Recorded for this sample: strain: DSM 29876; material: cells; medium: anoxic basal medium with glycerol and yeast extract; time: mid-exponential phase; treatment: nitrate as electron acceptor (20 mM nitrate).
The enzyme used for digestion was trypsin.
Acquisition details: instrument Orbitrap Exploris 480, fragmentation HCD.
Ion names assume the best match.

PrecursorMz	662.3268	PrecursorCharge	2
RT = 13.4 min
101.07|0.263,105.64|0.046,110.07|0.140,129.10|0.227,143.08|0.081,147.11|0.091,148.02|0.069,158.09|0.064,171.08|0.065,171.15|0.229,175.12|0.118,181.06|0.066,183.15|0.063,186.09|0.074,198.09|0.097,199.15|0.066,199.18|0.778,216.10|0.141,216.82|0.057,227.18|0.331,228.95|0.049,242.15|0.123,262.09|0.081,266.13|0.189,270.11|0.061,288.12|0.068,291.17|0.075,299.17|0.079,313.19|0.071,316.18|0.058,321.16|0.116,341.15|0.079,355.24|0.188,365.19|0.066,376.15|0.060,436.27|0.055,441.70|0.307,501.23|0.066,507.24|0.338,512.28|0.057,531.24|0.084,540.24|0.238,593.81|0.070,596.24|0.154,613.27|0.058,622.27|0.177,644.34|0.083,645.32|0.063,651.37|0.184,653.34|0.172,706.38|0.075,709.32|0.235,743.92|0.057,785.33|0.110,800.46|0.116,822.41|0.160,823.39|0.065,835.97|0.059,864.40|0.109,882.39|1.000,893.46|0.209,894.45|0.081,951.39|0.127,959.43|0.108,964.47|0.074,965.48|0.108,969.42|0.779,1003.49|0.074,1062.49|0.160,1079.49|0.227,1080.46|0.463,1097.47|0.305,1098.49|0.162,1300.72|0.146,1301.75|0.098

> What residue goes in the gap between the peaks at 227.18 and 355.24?
Gap of 128.06 observed, consistent with residue mass 128.06 for glutamine (Q).

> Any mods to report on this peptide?
Nope.

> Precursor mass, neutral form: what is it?
It is 1322.639 Da, since (m/z − 1.00728) × 2 gives that value.

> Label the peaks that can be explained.
147.11 y1 +K, 507.24 y5, 622.27 y6 +D, 785.33 y7 +Y, 882.39 y8 +P, 441.70 y8(2+), 969.42 y9 +S, 1097.47 y10 +Q, 227.18 b2 +II, 355.24 b3 +Q, 129.10 y1-H2O, 951.39 y9-H2O, 1079.49 y10-H2O, 1080.46 y10-NH3, 540.24 y10-H2O(2+), 199.18 a2, 198.09 internal QS-H2O, 216.10 internal QS, 242.15 internal IQ, 376.15 internal PYD, 101.07 Imm-Q

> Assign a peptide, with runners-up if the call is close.
1. IIQSPYDGTSDK (0.99)